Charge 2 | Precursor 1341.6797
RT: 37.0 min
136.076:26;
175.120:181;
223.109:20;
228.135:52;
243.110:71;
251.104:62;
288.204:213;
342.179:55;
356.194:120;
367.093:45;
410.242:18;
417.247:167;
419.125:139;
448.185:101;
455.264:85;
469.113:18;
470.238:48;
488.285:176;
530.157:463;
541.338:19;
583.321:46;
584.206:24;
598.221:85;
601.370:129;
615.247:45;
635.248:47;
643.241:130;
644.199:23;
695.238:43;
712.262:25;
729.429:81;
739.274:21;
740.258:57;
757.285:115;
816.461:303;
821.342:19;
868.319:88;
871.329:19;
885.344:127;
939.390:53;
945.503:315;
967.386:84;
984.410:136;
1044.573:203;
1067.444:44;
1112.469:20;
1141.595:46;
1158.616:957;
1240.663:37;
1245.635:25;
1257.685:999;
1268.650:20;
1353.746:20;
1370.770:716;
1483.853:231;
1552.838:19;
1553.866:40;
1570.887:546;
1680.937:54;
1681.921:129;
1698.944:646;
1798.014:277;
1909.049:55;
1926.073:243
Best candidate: YSC(triox)QLNQVQSLIVNVESQLAEIR
Reliability: 85%
Lower-ranked matches: other - 15%
Formula: C113H188N32O41S
Theoretical neutral mass: 2681.3330 Da
Precursor error: +4.4 ppm
Intensity explained: 92%
Order not shown by the fragments: Y1-S2, C3-Q4
Peak identities: 136.076 [immonium Y], 175.120 [y1], 223.109 [a2], 228.135 [int. LN], 243.110 [int. NQ], 251.104 [b2], 288.204 [y2], 342.179 [int. NQV], 356.194 [int. QLN], 367.093 [int. SC(triox)Q], 417.247 [y3], 455.264 [int. LNQV], 470.238 [int. NQVQ], 488.285 [y4], 530.157 [b4], 601.370 [y5], 615.247 [a5], 643.241 [b5], 729.429 [y6], 739.274 [b6-H2O], 740.258 [b6-NH3], 757.285 [b6], 816.461 [y7], 868.319 [b7-NH3], 885.344 [b7], 945.503 [y8], 967.386 [b8-NH3], 984.410 [b8], 1044.573 [y9], 1112.469 [b9], 1141.595 [y10-NH3], 1158.616 [y10], 1240.663 [y11-NH3], 1257.685 [y11], 1353.746 [y12-NH3], 1370.770 [y12], 1483.853 [y13], 1553.866 [y14-NH3], 1570.887 [y14], 1680.937 [y15-H2O], 1681.921 [y15-NH3], 1698.944 [y15], 1798.014 [y16], 1909.049 [y17-NH3], 1926.073 [y17]

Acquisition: For digestion, trypsin was used. Instrument: Orbitrap Fusion Lumos; fragmentation: HCD.